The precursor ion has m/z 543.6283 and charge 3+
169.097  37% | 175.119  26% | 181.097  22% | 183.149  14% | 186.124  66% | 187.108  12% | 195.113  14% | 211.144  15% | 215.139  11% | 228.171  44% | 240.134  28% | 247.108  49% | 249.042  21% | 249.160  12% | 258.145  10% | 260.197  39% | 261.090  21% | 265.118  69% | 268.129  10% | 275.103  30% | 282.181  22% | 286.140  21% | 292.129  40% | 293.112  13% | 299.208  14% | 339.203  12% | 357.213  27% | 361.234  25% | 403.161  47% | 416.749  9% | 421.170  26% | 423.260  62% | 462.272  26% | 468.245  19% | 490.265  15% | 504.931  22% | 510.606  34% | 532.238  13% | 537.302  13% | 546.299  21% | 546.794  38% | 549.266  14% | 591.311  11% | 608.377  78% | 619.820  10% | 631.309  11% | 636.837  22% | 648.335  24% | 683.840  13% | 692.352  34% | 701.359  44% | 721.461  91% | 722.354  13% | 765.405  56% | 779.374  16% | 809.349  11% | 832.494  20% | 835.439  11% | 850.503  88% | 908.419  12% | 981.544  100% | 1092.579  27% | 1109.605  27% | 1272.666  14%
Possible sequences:
  VKEYQMELK[+57.0215]YLK: 0.75
  VKEYQMELKYLK[+57.0215]: 0.15
Species: Homo sapiens
Fragment ions, taking the likeliest candidate: 260.197 = y_2 +LK | 423.260 = y_3 +Y | 608.377 = y_4 +K[+57.0215] | 721.461 = y_5 +L | 361.234 = y_5^2 | 850.503 = y_6 +E | 981.544 = y_7 +M | 1109.605 = y_8 +Q | 1272.666 = y_9 +Y | 636.837 = y_9^2 | 701.359 = y_10^2 +E | 765.405 = y_11^2 +K | 510.606 = y_11^3 | 228.171 = b_2 +VK | 357.213 = b_3 +E | 648.335 = b_5 +YQ | 779.374 = b_6 +M | 908.419 = b_7 +E | 832.494 = y_6-18 | 416.749 = y_6-18^2 | 1092.579 = y_8-17 | 546.299 = y_8-18^2 | 546.794 = y_8-17^2 | 692.352 = y_10-18^2 | 211.144 = b_2-17 | 339.203 = b_3-18 | 631.309 = b_5-17 | 240.134 = internal KE-18 | 258.145 = internal KE | 261.090 = internal ME | 265.118 = internal EY-28 | 275.103 = internal EY-18 | 292.129 = internal YQ | 293.112 = internal EY | 299.208 = internal LK[+57.0215] | 403.161 = internal EYQ-18 | 421.170 = internal EYQ | 462.272 = internal LK[+57.0215]Y | 549.266 = internal KEYQ | 591.311 = internal ELK[+57.0215]Y

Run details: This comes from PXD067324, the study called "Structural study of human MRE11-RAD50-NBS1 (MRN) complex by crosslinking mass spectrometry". Origin (species): Homo sapiens. Crosslinking mass spectrometry of purified recombinant human MRE11-RAD50-NBS1 (MRN) complex bound to DNA in the presence of ATM, to support cryo-EM structural models of DNA end sensing. One crosslinked gel sample was injected twice with two stepped collision energy settings. Sample conditions: material: purified recombinant MRN complex with ATM and DNA; strain: Expi293F (expression host); treatment: BS3 crosslinking with 80 bp dsDNA, ATP and ATM; extract: in-gel trypsin digest. The proteins underwent trypsin digestion. Analysis was carried out on Orbitrap Exploris 480. These are deconvoluted peaks, so an ion of higher charge, the precursor included, can appear at its 1+ m/z.